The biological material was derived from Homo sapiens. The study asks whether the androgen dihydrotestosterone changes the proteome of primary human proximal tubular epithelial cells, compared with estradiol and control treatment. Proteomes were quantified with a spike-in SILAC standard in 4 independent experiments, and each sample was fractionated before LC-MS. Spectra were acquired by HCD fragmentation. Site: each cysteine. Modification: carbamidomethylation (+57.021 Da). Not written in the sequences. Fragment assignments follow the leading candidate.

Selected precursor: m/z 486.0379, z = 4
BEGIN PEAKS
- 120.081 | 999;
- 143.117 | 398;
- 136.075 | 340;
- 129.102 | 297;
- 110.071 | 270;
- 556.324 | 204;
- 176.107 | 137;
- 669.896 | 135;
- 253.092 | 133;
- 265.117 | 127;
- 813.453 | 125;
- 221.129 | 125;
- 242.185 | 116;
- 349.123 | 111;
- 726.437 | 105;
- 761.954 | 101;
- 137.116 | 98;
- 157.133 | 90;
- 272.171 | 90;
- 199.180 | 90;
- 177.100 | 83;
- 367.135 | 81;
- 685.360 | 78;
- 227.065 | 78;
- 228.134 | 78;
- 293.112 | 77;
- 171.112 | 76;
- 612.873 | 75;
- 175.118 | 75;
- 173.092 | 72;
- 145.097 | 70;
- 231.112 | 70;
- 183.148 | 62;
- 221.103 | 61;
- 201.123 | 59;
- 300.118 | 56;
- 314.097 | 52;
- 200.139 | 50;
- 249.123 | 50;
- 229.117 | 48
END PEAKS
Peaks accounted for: 175.118 [y(1) +R], 556.324 [y(5)], 685.360 [y(6) +E], 813.453 [y(7) +K], 612.873 [y(11)++], 669.896 [y(12)++ +N], 726.437 [y(13)++ +I], 761.954 [y(14)++ +A], 171.112 [b(2) +GL], 143.117 [a(2)], 145.097 [TA-CO internal], 173.092 [TA internal], 200.139 [IN-CO internal], 221.129 [FT-CO internal], 228.134 [IN internal], 231.112 [FT-H2O internal], 242.185 [LK internal], 249.123 [FT internal], 120.081 [immonium F]
Candidates:
  GLFTAINLGLKKEPNVAR, probability 0.99
Modifications: none | Formula: C88H149N25O24 | Calculated mass: 1940.1207 Da | Precursor mass error: +0.9 ppm | Bond coverage: 9 of 17 | From protein: Sphingomyelin phosphodiesterase (SMPD1, P17405) | Measured neutral mass: 1940.122 Da | Order not shown by the fragments: G1-L2, F3-T4, L8-K11, P14-A17